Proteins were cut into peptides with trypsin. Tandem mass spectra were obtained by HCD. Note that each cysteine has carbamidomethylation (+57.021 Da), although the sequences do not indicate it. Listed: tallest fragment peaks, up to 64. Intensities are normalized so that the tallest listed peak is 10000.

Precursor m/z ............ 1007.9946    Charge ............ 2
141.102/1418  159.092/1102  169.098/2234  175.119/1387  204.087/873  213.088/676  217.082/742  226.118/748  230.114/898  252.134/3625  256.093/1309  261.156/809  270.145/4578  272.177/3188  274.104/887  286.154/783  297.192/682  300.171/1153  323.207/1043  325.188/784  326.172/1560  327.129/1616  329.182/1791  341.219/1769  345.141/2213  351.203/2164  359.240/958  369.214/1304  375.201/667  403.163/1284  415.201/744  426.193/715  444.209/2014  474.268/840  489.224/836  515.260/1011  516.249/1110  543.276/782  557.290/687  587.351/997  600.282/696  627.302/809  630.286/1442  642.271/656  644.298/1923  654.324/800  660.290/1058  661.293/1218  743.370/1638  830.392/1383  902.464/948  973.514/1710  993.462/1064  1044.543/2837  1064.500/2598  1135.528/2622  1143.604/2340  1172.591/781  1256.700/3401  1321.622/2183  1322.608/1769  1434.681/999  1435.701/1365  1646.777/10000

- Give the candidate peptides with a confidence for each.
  {"PATVPDLWAAYAVGNPGCR": 0.99}

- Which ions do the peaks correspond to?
  175.119  y1
489.224  y4
660.290  y6
830.392  y8
993.462  y9
1064.500  y10
1135.528  y11
1321.622  y12
1434.681  y13
1646.777  y15
169.098  b2
270.145  b3
369.214  b4
252.134  b3-H2O
351.203  b4-H2O
141.102  a2
341.219  a4
213.088  int(PD)
272.177  int(LW-CO)
300.171  int(LW)
326.172  int(PDL)
415.201  int(DLW)
654.324  int(PDLWAA)
159.092  Imm-W

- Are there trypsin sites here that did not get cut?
  None present.

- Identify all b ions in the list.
  b2, b3 and b4.